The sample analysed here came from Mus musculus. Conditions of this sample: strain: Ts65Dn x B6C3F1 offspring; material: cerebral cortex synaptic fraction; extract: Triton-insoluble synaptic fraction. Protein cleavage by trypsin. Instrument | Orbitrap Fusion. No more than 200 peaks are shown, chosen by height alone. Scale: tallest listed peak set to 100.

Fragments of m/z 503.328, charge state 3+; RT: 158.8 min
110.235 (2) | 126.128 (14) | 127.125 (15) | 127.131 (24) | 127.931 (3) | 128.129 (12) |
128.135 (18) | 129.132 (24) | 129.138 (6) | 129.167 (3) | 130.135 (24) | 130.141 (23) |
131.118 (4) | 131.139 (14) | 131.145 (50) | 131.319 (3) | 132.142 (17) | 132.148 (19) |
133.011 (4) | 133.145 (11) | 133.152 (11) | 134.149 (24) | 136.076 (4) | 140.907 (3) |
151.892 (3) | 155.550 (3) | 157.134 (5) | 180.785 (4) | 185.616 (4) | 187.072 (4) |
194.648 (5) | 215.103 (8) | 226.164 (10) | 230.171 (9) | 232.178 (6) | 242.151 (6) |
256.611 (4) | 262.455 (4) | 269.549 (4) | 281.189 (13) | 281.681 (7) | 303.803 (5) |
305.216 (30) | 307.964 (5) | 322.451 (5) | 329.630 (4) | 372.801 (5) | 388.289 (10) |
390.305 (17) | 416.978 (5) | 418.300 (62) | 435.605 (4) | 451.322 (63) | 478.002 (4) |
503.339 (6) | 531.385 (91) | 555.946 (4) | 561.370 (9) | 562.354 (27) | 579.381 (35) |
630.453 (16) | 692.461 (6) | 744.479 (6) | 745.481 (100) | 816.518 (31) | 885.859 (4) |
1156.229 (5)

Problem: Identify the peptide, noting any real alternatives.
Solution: [TMTpro]-ILVDALQK[TMTpro] (secure, 99%)

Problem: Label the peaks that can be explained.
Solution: 451.322 (y1 +K[TMTpro]), 226.164 (y1++), 579.381 (y2 +Q), 692.461 (y3 +L), 418.300 (b1 +[TMTpro]-I), 531.385 (b2 +L), 630.453 (b3 +V), 745.481 (b4 +D), 816.518 (b5 +A), 561.370 (y2-H2O), 562.354 (y2-NH3), 281.681 (y2-NH3++), 390.305 (a1), 187.072 (int(DA)), 215.103 (int(VD)), 242.151 (int(LQ)), 305.216 (intact tag), 126.128 (tag reporter), 127.125 (tag reporter), 127.131 (tag reporter), 128.129 (tag reporter), 128.135 (tag reporter), 129.132 (tag reporter), 129.138 (tag reporter), 130.135 (tag reporter), 130.141 (tag reporter), 131.139 (tag reporter), 131.145 (tag reporter), 132.142 (tag reporter), 132.148 (tag reporter), 133.145 (tag reporter), 133.152 (tag reporter), 134.149 (tag reporter)